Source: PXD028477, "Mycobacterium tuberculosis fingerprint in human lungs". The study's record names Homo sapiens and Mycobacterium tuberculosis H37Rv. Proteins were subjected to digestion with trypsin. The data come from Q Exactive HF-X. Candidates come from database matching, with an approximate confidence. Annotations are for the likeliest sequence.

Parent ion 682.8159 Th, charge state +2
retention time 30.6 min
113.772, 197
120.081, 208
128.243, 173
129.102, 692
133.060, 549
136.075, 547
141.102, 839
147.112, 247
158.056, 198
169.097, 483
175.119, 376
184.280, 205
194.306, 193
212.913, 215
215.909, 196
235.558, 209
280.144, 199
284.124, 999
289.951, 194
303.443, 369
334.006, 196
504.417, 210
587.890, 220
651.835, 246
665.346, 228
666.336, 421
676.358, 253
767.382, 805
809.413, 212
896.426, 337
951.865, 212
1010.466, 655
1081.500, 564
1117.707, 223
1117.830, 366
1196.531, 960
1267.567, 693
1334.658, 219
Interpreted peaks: 136.075 -> Y immonium, 141.102 -> a2, 169.097 -> b2, 175.119 -> y1, 284.124 -> b3, 666.336 -> y5, 767.382 -> y6, 896.426 -> y7, 1010.466 -> y8, 1081.500 -> y9, 1196.531 -> y10, 1267.567 -> y11
Call: PADANETAYAWR, 99%
PTMs: none
Monoisotopic mass: 1363.6157 Da
Precursor error: +1.1 ppm
Protein: Transketolase (tkt, P9WG25)
Protein positions: 523-534
Species: Mycobacterium tuberculosis
Stretches of unproven order: A8-W11